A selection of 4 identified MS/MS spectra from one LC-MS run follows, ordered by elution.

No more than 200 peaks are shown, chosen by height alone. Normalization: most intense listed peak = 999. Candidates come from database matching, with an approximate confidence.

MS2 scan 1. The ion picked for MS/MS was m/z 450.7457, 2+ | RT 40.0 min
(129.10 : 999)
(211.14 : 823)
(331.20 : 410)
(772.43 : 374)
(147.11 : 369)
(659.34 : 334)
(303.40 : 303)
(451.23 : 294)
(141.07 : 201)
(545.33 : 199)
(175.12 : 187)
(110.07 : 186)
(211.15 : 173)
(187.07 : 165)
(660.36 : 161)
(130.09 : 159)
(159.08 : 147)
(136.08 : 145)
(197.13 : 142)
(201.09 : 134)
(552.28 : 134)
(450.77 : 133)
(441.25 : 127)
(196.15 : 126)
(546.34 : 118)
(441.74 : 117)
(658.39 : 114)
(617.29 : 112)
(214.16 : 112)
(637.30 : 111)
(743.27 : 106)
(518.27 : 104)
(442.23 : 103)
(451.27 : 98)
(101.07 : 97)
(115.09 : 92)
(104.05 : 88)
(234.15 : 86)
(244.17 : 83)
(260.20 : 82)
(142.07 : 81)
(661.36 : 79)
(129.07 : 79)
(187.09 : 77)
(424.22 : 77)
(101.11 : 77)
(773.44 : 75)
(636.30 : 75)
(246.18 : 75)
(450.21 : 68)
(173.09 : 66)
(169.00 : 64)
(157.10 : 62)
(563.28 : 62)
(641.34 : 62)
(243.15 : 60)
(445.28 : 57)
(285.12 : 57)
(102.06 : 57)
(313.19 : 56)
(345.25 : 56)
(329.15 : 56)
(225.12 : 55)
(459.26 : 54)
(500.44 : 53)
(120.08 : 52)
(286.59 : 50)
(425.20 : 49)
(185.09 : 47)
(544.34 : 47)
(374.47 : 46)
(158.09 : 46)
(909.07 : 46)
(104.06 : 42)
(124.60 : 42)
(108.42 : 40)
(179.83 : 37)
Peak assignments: 147.11 = y1 +K, 234.15 = y2 +S, 331.20 = y3 +P, 459.26 = y4 +Q, 659.34 = y6 +AE, 313.19 = b3 +QLA, 442.23 = b4 +E, 129.10 = y1-H2O, 130.09 = y1-NH3, 441.25 = y4-H2O, 225.12 = b2-NH3, 424.22 = b4-H2O, 425.20 = b4-NH3, 552.28 = b5-H2O, 101.07 = a1, 214.16 = a2, 441.74 = precursor-H2O++, 329.15 = internal-AEQ, 101.11 = imm. K, 102.06 = imm. E
Likeliest peptide: QLAEQPSK
Probability: 99%
Species: Drosophila melanogaster
Neutral mass: 899.477 Da

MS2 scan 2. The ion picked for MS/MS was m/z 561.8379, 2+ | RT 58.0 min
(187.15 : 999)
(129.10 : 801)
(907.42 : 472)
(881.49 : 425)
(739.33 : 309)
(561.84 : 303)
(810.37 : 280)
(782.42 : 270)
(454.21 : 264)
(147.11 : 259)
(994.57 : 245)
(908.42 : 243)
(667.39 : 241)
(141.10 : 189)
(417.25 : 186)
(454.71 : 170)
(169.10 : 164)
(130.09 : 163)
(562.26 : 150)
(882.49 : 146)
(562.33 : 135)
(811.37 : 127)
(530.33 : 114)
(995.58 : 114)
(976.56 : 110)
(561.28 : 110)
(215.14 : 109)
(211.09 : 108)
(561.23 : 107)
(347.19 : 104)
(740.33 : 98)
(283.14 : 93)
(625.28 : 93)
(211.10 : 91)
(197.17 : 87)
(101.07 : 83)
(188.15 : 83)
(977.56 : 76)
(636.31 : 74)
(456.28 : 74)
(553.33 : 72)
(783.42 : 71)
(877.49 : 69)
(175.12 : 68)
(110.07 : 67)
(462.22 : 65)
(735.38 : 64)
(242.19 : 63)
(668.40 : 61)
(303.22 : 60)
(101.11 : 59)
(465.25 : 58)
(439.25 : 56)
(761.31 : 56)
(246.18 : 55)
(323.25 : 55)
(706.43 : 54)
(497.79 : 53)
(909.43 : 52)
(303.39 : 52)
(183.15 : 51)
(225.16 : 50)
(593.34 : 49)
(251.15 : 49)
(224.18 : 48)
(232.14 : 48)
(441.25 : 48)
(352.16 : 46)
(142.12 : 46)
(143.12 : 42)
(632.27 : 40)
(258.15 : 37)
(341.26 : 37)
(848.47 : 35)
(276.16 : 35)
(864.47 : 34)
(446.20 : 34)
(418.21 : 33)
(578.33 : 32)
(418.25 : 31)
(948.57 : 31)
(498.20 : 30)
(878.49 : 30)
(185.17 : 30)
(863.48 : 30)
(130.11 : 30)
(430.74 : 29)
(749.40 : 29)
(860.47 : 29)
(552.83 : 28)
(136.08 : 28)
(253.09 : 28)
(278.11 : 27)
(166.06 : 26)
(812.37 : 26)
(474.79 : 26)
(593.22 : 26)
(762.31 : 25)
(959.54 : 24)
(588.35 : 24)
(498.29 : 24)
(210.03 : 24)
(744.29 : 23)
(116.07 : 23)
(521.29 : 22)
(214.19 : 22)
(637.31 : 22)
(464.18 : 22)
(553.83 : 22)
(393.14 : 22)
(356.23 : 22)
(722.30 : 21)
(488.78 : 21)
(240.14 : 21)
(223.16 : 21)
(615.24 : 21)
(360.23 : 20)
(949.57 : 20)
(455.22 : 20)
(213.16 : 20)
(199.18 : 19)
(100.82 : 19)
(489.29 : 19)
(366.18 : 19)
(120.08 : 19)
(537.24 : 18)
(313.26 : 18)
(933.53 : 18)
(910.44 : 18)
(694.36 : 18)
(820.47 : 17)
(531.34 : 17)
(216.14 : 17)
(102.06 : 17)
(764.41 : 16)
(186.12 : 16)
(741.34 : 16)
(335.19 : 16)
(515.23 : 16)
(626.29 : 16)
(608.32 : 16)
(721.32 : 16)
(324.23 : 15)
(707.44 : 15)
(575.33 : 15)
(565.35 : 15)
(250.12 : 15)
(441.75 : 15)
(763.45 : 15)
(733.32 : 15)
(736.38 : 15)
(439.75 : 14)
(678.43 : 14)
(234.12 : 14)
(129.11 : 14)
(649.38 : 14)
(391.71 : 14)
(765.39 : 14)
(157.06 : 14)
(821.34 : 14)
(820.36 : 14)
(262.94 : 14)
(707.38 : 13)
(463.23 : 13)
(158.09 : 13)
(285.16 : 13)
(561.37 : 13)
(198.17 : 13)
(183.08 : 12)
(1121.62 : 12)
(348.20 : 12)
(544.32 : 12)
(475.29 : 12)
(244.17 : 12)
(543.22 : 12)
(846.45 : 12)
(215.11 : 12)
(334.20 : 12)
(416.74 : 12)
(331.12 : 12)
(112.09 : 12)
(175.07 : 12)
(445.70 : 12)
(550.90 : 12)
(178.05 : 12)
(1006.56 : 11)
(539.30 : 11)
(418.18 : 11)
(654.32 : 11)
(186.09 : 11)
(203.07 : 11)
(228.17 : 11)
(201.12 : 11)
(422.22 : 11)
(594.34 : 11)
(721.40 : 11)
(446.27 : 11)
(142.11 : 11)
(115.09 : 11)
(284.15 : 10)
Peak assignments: 147.11 = y1 +K, 246.18 = y2 +V, 360.23 = y3 +N, 417.25 = y4 +G, 530.33 = y5 +I, 667.39 = y6 +H, 334.20 = y6++, 782.42 = y7 +D, 391.71 = y7++, 881.49 = y8 +V, 441.25 = y8++, 994.57 = y9 +L, 497.79 = y9++, 242.19 = b2 +KL, 341.26 = b3 +V, 456.28 = b4 +D, 593.34 = b5 +H, 706.43 = b6 +I, 763.45 = b7 +G, 877.49 = b8 +N, 439.25 = b8++, 976.56 = b9 +V, 488.78 = b9++, 129.10 = y1-H2O, 130.09 = y1-NH3, 228.17 = y2-H2O, 764.41 = y7-H2O, 765.39 = y7-NH3, 863.48 = y8-H2O, 864.47 = y8-NH3, 224.18 = b2-H2O, 225.16 = b2-NH3, 323.25 = b3-H2O, 324.23 = b3-NH3, 575.33 = b5-H2O, 860.47 = b8-NH3, 430.74 = b8-NH3++, 959.54 = b9-NH3, 101.11 = a1, 214.19 = a2, 313.26 = a3, 565.35 = a5, 678.43 = a6, 948.57 = a9, 552.83 = precursor-H2O++, 553.33 = precursor-NH3++, 561.84 = precursor++, 285.16 = internal-IGN, 352.16 = internal-VDH, 366.18 = internal-DHI, 422.22 = internal-HIGN, 465.25 = internal-LVDH, 110.07 = imm. H, 130.11 = y1-H2O iso1, 418.25 = y4 iso1, 439.75 = b8++ iso1, 441.75 = y8++ iso1, 489.29 = b9++ iso1, 498.29 = y9++ iso1, 531.34 = y5 iso1, 553.83 = precursor-NH3++ iso1, 594.34 = b5 iso1, 668.40 = y6 iso1, 707.44 = b6 iso1, 783.42 = y7 iso1, 878.49 = b8 iso1, 882.49 = y8 iso1, 949.57 = a9 iso1, 977.56 = b9 iso1, 995.58 = y9 iso1
Likeliest peptide: KLVDHIGNVK
Probability: 99%
Species: Drosophila melanogaster
Neutral mass: 1121.661 Da
Likely co-fragmented peptide: TIPANYDAEK, 2+, precursor 561.28. Ions: 215.14 = b2, 276.16 = y2, 347.19 = y3, 462.22 = y4, 625.28 = y5, 739.33 = y6, 810.37 = y7, 907.42 = y8

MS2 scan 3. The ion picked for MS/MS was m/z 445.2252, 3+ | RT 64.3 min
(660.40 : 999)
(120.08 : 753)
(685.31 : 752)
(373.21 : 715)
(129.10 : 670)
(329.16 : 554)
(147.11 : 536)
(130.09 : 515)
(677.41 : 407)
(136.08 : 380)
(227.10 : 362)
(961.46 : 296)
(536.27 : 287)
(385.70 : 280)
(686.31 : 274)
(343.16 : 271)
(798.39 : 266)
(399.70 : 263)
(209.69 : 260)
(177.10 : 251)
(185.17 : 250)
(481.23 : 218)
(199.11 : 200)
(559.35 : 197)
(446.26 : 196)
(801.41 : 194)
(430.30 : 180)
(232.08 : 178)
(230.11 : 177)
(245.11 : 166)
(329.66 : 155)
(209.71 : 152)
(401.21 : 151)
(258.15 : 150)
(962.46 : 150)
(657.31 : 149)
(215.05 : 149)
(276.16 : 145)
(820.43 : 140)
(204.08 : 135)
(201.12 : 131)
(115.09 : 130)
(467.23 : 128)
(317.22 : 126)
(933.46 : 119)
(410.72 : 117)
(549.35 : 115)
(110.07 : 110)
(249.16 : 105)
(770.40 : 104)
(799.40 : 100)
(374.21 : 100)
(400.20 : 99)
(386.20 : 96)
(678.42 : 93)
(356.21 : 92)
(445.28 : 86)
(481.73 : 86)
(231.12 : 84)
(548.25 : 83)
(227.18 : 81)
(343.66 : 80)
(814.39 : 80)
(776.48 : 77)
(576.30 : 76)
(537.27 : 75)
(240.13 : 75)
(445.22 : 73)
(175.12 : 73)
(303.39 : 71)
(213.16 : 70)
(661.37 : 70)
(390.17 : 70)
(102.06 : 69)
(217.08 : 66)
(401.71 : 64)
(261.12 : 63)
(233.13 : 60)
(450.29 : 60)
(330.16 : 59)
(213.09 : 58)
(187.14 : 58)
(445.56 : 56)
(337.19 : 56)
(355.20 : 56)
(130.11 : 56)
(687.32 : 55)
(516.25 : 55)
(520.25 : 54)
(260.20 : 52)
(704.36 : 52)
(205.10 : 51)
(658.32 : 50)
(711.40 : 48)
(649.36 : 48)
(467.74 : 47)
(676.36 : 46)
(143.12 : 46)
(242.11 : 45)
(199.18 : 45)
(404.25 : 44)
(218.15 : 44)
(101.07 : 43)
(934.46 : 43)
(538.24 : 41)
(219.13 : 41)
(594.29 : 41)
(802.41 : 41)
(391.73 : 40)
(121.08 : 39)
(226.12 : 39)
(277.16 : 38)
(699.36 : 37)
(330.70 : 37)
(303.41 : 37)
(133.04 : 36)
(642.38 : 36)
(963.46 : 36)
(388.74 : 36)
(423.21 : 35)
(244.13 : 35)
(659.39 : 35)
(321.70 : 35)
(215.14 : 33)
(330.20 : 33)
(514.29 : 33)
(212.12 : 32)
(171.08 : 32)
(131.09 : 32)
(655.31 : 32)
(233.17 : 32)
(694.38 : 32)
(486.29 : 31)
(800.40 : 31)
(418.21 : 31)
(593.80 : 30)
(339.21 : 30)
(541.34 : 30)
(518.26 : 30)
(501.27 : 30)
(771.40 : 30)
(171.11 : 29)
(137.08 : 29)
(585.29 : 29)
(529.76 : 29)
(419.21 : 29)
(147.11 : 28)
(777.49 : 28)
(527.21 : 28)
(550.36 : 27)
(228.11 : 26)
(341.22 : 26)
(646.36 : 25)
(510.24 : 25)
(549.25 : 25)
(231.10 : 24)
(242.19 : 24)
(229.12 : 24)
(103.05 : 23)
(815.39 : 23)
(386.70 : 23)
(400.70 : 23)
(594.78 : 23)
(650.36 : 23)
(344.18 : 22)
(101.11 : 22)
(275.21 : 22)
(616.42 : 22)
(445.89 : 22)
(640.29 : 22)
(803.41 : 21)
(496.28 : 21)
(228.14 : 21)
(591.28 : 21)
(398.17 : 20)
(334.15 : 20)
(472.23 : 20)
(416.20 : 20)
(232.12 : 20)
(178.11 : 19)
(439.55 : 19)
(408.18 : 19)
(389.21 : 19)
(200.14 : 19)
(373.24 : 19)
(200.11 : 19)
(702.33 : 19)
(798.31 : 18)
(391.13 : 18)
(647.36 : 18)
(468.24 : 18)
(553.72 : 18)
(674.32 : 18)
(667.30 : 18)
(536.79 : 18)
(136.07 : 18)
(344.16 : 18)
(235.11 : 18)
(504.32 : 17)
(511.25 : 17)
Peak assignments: 147.11 = y1 +K, 276.16 = y2 +E, 373.21 = y3 +P, 536.27 = y4 +Y, 649.36 = y5 +L, 593.80 = y9++, 548.25 = b4, 685.31 = b5 +H, 343.16 = b5++, 798.39 = b6 +L, 399.70 = b6++, 961.46 = b7 +Y, 481.23 = b7++, 529.76 = b8++ +P, 129.10 = y1-H2O, 130.09 = y1-NH3, 258.15 = y2-H2O, 355.20 = y3-H2O, 518.26 = y4-H2O, 667.30 = b5-H2O, 334.15 = b5-H2O++, 472.23 = b7-H2O++, 235.11 = a2, 520.25 = a4, 657.31 = a5, 770.40 = a6, 933.46 = a7, 439.55 = precursor-NH3+++, 445.22 = precursor+++, 374.21 = internal-LYP, 390.17 = internal-YPE, 423.21 = internal-REH, 538.24 = internal-DREH, 101.11 = imm. K, 102.06 = imm. E, 110.07 = imm. H, 120.08 = imm. F, 136.08 = imm. Y, 121.08 = imm. F iso1, 130.11 = y1-H2O iso1, 131.09 = y1-NH3 iso1, 137.08 = imm. Y iso1, 277.16 = y2 iso1, 343.66 = b5++ iso1, 344.16 = b5++ iso2, 400.20 = b6++ iso1, 400.70 = b6++ iso2, 445.56 = precursor+++ iso1, 445.89 = precursor+++ iso2, 481.73 = b7++ iso1, 537.27 = y4 iso1, 549.25 = b4 iso1, 650.36 = y5 iso1, 658.32 = a5 iso1, 686.31 = b5 iso1, 687.32 = b5 iso2, 771.40 = a6 iso1, 799.40 = b6 iso1, 800.40 = b6 iso2, 934.46 = a7 iso1, 962.46 = b7 iso1, 963.46 = b7 iso2
Likeliest peptide: FDREHLYPEK
Probability: 99%
Species: Drosophila melanogaster
Neutral mass: 1332.654 Da

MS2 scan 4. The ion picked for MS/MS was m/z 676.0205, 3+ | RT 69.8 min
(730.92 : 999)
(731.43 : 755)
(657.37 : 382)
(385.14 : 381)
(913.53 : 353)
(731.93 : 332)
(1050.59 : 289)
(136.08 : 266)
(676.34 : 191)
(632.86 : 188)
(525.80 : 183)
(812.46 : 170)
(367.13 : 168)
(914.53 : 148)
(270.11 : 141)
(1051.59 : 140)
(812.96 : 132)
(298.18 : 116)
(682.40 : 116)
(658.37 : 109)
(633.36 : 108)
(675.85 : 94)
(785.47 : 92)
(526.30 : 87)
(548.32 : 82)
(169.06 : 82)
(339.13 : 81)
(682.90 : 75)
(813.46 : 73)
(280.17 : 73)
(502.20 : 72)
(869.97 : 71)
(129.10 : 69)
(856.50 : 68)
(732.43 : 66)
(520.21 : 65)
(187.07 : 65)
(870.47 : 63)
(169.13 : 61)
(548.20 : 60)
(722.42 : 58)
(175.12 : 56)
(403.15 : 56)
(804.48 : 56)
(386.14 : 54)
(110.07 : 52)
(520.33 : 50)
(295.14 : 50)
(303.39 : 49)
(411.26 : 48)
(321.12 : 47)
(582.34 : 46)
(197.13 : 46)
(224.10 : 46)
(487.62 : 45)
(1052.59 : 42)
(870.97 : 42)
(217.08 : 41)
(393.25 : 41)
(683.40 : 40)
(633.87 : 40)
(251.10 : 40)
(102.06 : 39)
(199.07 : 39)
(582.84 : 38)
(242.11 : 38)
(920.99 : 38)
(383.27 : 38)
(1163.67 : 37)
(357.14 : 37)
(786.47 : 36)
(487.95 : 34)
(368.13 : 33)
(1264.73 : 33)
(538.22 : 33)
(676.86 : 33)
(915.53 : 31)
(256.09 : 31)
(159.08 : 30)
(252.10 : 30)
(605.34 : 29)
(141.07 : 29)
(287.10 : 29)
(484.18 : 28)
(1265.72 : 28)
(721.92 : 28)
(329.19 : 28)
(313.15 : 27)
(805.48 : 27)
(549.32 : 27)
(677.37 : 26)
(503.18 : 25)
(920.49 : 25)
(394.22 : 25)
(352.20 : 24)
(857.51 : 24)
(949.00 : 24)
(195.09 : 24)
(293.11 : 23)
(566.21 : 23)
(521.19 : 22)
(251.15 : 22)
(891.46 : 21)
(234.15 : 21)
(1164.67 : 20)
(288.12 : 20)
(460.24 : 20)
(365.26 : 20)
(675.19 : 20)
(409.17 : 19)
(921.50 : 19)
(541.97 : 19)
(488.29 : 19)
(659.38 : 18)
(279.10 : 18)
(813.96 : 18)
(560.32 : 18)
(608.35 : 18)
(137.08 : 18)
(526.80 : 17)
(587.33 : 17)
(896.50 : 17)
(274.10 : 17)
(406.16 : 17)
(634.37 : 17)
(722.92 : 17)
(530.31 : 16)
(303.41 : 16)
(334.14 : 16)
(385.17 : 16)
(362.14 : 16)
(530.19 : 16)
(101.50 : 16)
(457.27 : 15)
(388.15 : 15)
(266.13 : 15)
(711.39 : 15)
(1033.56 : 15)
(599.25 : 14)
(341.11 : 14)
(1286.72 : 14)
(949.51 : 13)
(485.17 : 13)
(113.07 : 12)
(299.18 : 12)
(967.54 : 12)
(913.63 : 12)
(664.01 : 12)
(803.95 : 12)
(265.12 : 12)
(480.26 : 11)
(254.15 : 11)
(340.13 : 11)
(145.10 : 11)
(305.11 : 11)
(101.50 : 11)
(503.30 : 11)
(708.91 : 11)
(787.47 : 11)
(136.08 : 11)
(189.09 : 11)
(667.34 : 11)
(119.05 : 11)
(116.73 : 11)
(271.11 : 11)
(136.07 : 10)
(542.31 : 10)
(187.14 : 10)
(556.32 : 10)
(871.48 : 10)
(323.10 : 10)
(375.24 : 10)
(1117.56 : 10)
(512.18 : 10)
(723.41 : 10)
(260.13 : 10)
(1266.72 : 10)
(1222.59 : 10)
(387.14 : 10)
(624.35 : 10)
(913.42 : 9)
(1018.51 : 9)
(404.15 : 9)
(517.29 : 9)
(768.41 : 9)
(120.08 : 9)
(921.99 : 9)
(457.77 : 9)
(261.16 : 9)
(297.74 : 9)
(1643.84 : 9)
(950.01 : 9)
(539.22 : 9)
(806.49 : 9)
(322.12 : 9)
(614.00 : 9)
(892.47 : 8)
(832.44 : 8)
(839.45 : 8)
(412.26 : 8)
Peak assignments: 175.12 = y1 +R, 375.24 = y3 +TV, 503.30 = y4 +Q, 560.32 = y5 +G, 657.37 = y6 +P, 329.19 = y6++, 785.47 = y7 +K, 856.50 = y8 +A, 913.53 = y9 +G, 457.27 = y9++, 1050.59 = y10 +H, 525.80 = y10++, 1163.67 = y11 +I, 582.34 = y11++, 1264.73 = y12 +T, 632.86 = y12++, 682.40 = y13++ +V, 730.92 = y14++ +P, 812.46 = y15++ +Y, 869.97 = y16++ +D, 920.49 = y17++ +T, 614.00 = y17+++, 949.00 = y18++ +G, 187.07 = b2 +EG, 288.12 = b3 +T, 403.15 = b4 +D, 566.21 = b5 +Y, 896.50 = y9-NH3, 1033.56 = y10-NH3, 517.29 = y10-NH3++, 624.35 = y12-NH3++, 721.92 = y14-H2O++, 722.42 = y14-NH3++, 803.95 = y15-NH3++, 169.06 = b2-H2O, 270.11 = b3-H2O, 385.14 = b4-H2O, 548.20 = b5-H2O, 102.06 = a1, 159.08 = a2, 260.13 = a3, 538.22 = a5, 169.13 = internal-PV-CO, 189.09 = internal-TD-CO, 195.09 = internal-HG, 197.13 = internal-PV, 199.07 = internal-TD-H2O, 217.08 = internal-TD, 251.10 = internal-DY-CO, 251.15 = internal-IH, 256.09 = internal-GTD-H2O, 266.13 = internal-HGA, 274.10 = internal-GTD, 279.10 = internal-DY, 280.17 = internal-PVT-H2O, 298.18 = internal-PVT, 352.20 = internal-TIH, 394.22 = internal-HGAK, 411.26 = internal-PVTI, 548.32 = internal-PVTIH, 605.34 = internal-PVTIHG, 110.07 = imm. H, 136.08 = imm. Y, 137.08 = imm. Y iso1, 271.11 = b3-H2O iso1, 299.18 = internal-PVT iso1, 386.14 = b4-H2O iso1, 387.14 = b4-H2O iso2, 404.15 = b4 iso1, 412.26 = internal-PVTI iso1, 457.77 = y9++ iso1, 526.30 = y10++ iso1, 526.80 = y10++ iso2, 539.22 = a5 iso1, 549.32 = internal-PVTIH iso1, 582.84 = y11++ iso1, 633.36 = y12++ iso1, 633.87 = y12++ iso2, 634.37 = y12++ iso3, 658.37 = y6 iso1, 659.38 = y6 iso2, 682.90 = y13++ iso1, 683.40 = y13++ iso2, 722.92 = y14-NH3++ iso1, 731.43 = y14++ iso1, 731.93 = y14++ iso2, 732.43 = y14++ iso3, 786.47 = y7 iso1, 787.47 = y7 iso2, 812.96 = y15++ iso1, 813.46 = y15++ iso2, 813.96 = y15++ iso3, 857.51 = y8 iso1, 870.47 = y16++ iso1, 870.97 = y16++ iso2, 871.48 = y16++ iso3, 914.53 = y9 iso1, 915.53 = y9 iso2, 920.99 = y17++ iso1, 921.50 = y17++ iso2, 921.99 = y17++ iso3, 949.51 = y18++ iso1, 950.01 = y18++ iso2, 1051.59 = y10 iso1, 1052.59 = y10 iso2, 1164.67 = y11 iso1, 1265.72 = y12 iso1, 1266.72 = y12 iso2
Likeliest peptide: EGTDYPVTIHGAKPGQTVR
Probability: 99%
Species: Drosophila melanogaster
Neutral mass: 2025.040 Da

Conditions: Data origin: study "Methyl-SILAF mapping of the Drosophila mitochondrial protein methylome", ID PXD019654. The sample material stems from Drosophila melanogaster. For digestion, trypsin was used. Peptides were fragmented with HCD.